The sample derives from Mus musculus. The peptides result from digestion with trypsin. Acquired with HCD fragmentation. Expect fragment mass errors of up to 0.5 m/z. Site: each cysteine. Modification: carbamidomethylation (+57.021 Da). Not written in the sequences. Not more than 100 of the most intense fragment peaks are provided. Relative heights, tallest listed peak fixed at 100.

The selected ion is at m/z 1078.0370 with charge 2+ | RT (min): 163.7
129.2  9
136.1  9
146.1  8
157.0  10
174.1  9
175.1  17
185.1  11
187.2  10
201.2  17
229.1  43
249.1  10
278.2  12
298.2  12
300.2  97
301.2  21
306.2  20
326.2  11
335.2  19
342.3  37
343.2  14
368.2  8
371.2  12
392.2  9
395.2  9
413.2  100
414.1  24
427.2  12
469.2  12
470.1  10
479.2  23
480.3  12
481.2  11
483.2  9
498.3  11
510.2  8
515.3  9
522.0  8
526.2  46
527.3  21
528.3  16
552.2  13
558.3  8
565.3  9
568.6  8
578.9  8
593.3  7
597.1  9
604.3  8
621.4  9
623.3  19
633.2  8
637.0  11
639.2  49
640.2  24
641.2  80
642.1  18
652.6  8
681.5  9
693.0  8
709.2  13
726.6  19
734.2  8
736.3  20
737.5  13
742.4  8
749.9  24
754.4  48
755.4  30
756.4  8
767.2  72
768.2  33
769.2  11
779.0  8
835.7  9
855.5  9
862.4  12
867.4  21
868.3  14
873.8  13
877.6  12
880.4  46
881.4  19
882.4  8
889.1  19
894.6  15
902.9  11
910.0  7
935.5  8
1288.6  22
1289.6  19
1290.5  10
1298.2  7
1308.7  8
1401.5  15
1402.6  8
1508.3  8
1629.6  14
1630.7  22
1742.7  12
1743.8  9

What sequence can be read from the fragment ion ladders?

With m/z 1078.0370 and charge 2+, the precursor has a neutral mass of 2154.059 Da.

The y series goes from the C-terminus, and its starting value is water plus a proton (19.018):
y1 175.1: +156.1 = R
y2 335.2: +160.1 = C(+57.02)
y3 392.2: +57.0 = G
y4 479.2: +87.0 = S
y5 639.2: +160.0 = C(+57.02)
y6 767.2: +128.0 = K/Q
y7 880.4: +113.2 = L/I
y 1288.6: +408.2 = a gap, left open
y 1401.5: +112.9 = L/I
y 1629.6: +228.1 = a gap consistent with D + L/I, or E + V, or M + P, or N + N
y 1742.7: +113.1 = L/I
End of the y ladder to MH+: 412.4 = a gap, left open

The b series is read from the N-terminus and starts from a proton (1.007):
b2 229.1: +228.1 = a gap consistent with D + L/I, or E + V, or M + P, or N + N
b3 300.2: +71.1 = A
b4 413.2: +113.0 = L/I
b5 526.2: +113.0 = L/I
b6 641.2: +115.0 = D
b7 754.4: +113.2 = L/I
b8 867.4: +113.0 = L/I

Sequence with mass gaps: [228.1]ALLDLL[408.2]L(K/Q)CSGCR. L stands for leucine or isoleucine, which have the same mass.

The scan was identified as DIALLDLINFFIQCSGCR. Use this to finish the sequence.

- DI: calculated 228.111, observed 228.1
- NFF: calculated 408.180, observed 408.2
The whole peptide comes to 2154.060 Da, against 2154.059 measured.

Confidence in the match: secure, 99%
Annotation:
  157.0 y1-H2O
  175.1 y1
  201.2 a2
  229.1 b2
  300.2 b3
  335.2 y2
  392.2 y3
  395.2 b4-H2O
  413.2 b4
  414.1 b4 13C
  479.2 y4
  498.3 a5
  526.2 b5
  527.3 b5 13C
  623.3 b6-H2O
  639.2 y5
  640.2 y5 13C
  641.2 b6
  642.1 b6 13C
  754.4 b7
  755.4 b7 13C
  767.2 y6
  768.2 y6 13C
  867.4 b8
  868.3 b8 13C
  880.4 y7
  881.4 y7 13C
  1288.6 y10
  1289.6 y10 13C
  1401.5 y11
  1402.6 y11 13C
  1629.6 y13
  1742.7 y14
  1743.8 y14 13C